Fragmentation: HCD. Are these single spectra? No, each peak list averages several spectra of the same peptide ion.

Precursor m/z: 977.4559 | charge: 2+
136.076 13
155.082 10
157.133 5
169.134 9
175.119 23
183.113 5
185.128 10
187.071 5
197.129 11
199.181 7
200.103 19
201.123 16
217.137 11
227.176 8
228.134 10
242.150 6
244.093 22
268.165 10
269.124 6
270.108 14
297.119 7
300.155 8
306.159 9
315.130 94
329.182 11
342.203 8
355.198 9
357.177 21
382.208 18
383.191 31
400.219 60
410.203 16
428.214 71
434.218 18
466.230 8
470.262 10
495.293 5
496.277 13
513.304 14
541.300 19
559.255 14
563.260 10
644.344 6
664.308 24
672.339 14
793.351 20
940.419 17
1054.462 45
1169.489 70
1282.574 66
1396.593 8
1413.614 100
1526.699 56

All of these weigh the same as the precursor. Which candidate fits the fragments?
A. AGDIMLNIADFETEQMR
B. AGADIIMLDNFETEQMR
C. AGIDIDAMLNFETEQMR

It's B: AGADIIMLDNFETEQMR. Ion matches (b and y): 9 for A, 17 for B and 11 for C.

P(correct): 0.99
Fragment assignments: [(175.119, "y1+"), (187.071, "internal-AD"), (199.181, "internal-II-CO"), (200.103, "b3+"), (227.176, "internal-II"), (244.093, "internal-GAD"), (297.119, "b4-H2O+"), (300.155, "internal-ADI"), (306.159, "y2+"), (315.130, "b4+"), (342.203, "internal-DII"), (357.177, "internal-GADI"), (400.219, "a5+"), (410.203, "b5-H2O+"), (428.214, "b5+"), (434.218, "y3+"), (513.304, "a6+"), (541.300, "b6+"), (563.260, "y4+"), (644.344, "a7+"), (664.308, "y5+"), (672.339, "b7+"), (793.351, "y6+"), (940.419, "y7+"), (1054.462, "y8+"), (1169.489, "y9+"), (1282.574, "y10+"), (1396.593, "y11-NH3+"), (1413.614, "y11+"), (1526.699, "y12+")]